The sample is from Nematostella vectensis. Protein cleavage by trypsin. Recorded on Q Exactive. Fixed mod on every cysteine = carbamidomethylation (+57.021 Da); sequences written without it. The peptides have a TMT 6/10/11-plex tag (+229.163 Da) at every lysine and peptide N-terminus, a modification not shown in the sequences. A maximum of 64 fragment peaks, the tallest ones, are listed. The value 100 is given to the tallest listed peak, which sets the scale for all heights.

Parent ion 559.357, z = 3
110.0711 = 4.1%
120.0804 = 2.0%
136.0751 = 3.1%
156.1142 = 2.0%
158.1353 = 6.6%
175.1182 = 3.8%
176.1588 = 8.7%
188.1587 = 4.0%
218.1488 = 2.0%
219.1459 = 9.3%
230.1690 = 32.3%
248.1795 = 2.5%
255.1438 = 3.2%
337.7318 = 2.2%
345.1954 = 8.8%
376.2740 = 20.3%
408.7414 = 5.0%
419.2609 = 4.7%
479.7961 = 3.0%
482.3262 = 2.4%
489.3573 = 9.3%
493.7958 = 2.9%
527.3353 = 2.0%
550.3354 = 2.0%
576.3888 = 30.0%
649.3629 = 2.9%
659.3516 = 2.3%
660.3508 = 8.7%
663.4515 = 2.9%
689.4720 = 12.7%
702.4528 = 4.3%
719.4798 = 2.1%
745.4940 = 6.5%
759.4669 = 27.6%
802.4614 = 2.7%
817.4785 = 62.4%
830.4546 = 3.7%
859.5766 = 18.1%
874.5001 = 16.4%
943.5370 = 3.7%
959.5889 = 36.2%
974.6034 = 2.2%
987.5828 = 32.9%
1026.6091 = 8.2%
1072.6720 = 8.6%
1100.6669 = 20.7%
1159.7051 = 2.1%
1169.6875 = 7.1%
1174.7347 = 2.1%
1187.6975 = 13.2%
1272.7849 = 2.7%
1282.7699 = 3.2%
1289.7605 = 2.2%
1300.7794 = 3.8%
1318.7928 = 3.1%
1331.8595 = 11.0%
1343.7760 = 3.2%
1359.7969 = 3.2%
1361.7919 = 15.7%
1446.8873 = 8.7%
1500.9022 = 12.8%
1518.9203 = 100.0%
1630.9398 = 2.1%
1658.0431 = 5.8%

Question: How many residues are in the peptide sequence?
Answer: A total of 9 residues.

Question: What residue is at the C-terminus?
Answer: Lysine [K].

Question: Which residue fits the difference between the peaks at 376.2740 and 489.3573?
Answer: The gap equals 113.0833 and corresponds to leucine or isoleucine (L/I), which has a residue mass of 113.0841.

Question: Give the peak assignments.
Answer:
| m/z | ion |
|---|---|
| 376.2740 | y1 |
| 489.3573 | y2 |
| 576.3888 | y3 |
| 689.4720 | y4 |
| 859.5766 | y6 |
| 974.6034 | y7 |
| 1331.8595 | y8 |
| 345.1954 | b1 |
| 702.4528 | b2 |
| 817.4785 | b3 |
| 874.5001 | b4 |
| 987.5828 | b5 |
| 1100.6669 | b6 |
| 1187.6975 | b7 |
| 1300.7794 | b8 |
| 1169.6875 | b7-H2O |
| 1282.7699 | b8-H2O |
| 959.5889 | a5 |
| 1072.6720 | a6 |
| 1159.7051 | a7 |
| 1272.7849 | a8 |
| 230.1690 | intact tag |

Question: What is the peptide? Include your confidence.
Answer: DKDGLISLK (0.99)